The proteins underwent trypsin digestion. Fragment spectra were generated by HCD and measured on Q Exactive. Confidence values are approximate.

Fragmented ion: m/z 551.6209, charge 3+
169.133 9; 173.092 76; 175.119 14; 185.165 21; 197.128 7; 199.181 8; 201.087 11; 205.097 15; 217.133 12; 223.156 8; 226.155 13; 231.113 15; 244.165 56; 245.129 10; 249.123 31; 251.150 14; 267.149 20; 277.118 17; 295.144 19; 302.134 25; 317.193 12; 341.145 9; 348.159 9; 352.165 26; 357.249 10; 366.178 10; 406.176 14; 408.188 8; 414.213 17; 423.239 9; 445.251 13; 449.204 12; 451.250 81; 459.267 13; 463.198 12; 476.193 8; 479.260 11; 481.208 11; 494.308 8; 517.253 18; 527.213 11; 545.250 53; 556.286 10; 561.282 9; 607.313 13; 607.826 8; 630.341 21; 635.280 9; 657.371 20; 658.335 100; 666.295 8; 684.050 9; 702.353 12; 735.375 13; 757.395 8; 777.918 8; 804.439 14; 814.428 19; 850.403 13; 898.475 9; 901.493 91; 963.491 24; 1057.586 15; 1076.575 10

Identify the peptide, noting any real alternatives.
TAEFFGVPFYHIPK (99%)

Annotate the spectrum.
173.092 [b2] | 226.155 [y2-H2O] | 244.165 [y2] | 302.134 [b3] | 352.165 [internal FFG] | 357.249 [y3] | 408.188 [internal PFY] | 414.213 [internal YHI] | 449.204 [b4] | 451.250 [y7++] | 481.208 [internal EFFG] | 494.308 [y4] | 545.250 [internal PFYH] | 561.282 [internal FYHI] | 635.280 [b6-H2O] | 657.371 [y5] | 658.335 [internal PFYHI] | 804.439 [y6] | 901.493 [y7] | 1057.586 [y9]